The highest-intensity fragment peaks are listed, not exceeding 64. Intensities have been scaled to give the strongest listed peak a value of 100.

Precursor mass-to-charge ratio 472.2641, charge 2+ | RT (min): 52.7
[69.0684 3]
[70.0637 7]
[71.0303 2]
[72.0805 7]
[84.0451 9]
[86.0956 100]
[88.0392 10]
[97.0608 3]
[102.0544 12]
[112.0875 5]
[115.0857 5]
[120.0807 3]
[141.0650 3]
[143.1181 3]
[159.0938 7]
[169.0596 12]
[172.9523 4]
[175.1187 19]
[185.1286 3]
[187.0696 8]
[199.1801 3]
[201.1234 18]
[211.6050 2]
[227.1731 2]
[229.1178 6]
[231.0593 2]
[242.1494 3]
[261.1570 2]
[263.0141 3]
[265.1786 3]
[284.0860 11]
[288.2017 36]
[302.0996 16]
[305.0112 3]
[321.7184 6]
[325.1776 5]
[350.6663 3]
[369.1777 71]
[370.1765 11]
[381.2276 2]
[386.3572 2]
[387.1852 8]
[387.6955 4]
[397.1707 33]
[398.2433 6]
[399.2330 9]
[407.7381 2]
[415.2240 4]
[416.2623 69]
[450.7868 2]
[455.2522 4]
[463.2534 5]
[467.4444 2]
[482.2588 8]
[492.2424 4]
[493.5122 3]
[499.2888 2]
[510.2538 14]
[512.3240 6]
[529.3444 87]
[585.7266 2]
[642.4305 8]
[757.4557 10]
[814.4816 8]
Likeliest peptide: EGDILQLR
P(correct): 99%
Mods: none | Monoisotopic mass: 942.5134 Da | Precursor error: +0.2 ppm | Intensity explained: 72% | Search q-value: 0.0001 | Source protein: Small ribosomal subunit protein eS28 (rps28E, I3R866) | Residues: 55-62 | Observed mass: 942.514 Da
Peaks accounted for:
86.0956: L/I immonium
529.3444: y4
416.2623: y3
288.2017: y2
397.1707: b4-H2O
175.1187: y1
201.1234: internal DI-CO
302.0996: b3
510.2538: b5-H2O
102.0544: a1
169.0596: b2-H2O
284.0860: b3-H2O
757.4557: y6
88.0392: D immonium
399.2330: y3-NH3
84.0451: E-H2O immonium
187.0696: b2
814.4816: y7
642.4305: y5
321.7184: y5++
512.3240: y4-NH3
229.1178: internal DI
463.2534: precursor-H2O++
112.0875: R-NH3 immonium
199.1801: internal IL-CO
265.1786: y4++
242.1494: internal LQ
407.7381: y7++
227.1731: internal IL

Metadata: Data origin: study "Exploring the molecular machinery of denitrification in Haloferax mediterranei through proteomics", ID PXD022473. This sample is of Haloferax mediterranei ATCC 33500 origin. Sample conditions: strain: R-4 (ATCC 33500); material: membrane fraction (detergent micelles); genotype: wild type; treatment: anaerobic with 50 mM nitrate (denitrifying); time: 6 days anaerobic incubation; medium: 20% salt water with 0.5% yeast extract; extract: Triton X-100 solubilised membrane proteins; method: reversed-phase peptide LC, positive ESI QTOF, Auto MS/MS. Proteins were subjected to digestion with trypsin. The method of fragmentation was CID.